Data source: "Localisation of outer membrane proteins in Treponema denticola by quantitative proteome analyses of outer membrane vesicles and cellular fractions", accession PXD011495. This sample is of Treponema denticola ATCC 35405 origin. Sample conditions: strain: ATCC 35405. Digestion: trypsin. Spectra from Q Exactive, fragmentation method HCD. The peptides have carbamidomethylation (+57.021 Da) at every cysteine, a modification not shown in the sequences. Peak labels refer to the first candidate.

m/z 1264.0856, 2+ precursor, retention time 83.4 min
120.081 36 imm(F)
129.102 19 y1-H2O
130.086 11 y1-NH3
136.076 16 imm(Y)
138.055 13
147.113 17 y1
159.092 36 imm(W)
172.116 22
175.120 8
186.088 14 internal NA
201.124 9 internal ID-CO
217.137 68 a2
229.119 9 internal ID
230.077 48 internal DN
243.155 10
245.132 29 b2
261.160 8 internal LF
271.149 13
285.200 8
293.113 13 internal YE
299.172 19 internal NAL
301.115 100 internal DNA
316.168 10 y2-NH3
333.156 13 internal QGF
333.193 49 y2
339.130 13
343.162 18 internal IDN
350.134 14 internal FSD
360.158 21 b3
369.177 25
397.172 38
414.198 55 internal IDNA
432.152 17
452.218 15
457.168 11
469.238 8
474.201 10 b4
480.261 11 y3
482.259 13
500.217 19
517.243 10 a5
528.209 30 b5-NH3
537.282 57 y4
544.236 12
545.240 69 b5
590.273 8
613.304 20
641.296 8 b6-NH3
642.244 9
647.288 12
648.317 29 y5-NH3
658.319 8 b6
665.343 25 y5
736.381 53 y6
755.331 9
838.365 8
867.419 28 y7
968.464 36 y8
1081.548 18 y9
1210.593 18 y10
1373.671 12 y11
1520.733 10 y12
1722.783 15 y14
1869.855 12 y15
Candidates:
#1 MIDNALFSDFYELTMAQGFWK (high, 99%)
Mods: none | Calculated monoisotopic mass: 2526.1600 Da | Precursor mass error: -1.3 ppm | Backbone bonds with an ion: 18 of 20 | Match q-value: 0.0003 | Source protein: Nicotinate phosphoribosyltransferase (TDE_0174, Q73RB7) | Organism: Treponema denticola | Observed mass: 2526.157 Da